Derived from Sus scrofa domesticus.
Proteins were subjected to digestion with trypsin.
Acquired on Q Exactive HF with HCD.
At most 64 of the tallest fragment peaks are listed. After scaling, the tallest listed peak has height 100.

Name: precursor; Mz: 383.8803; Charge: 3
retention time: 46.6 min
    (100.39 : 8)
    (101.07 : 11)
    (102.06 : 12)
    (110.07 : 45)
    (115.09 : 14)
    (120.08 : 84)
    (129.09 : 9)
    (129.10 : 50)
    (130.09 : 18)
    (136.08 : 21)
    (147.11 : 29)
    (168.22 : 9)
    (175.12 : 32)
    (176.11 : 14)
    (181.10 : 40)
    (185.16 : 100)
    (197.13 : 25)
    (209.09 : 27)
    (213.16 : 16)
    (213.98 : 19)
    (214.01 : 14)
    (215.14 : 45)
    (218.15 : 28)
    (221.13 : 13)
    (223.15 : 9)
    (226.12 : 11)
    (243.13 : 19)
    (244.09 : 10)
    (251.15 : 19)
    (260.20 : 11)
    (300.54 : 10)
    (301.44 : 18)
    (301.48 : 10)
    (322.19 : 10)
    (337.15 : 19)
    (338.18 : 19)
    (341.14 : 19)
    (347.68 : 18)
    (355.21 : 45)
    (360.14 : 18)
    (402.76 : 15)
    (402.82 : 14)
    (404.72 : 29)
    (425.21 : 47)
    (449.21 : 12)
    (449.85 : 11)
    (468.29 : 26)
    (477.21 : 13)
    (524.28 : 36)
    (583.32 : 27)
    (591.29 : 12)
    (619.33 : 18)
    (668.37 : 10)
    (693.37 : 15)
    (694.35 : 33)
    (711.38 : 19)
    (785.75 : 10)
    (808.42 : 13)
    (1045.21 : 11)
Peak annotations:
101.07 → immonium Q
102.06 → immonium E
110.07 → immonium H
129.10 → y1-H2O+
130.09 → y1-NH3+
147.11 → y1+
185.16 → a2+
213.16 → b2+
218.15 → y2+
322.19 → internal-IHA
338.18 → y3-NH3+
347.68 → y6-NH3++
355.21 → y3+
404.72 → y7++
468.29 → y4+
583.32 → y5+
591.29 → internal-PQDIH
693.37 → y6-H2O+
694.35 → y6-NH3+
711.38 → y6+
808.42 → y7+
Top hit: VIEPQDIHAK
Confidence in the match: confident, 99%
Next best: n/a
Modifications: none
Chemical formula: C51H84N14O16
Monoisotopic mass: 1148.6190 Da
Precursor mass error: +0.1 ppm
Intensity explained: 43%
Cleavages seen: 8 of 9
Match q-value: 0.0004
Neutral mass: 1148.619 Da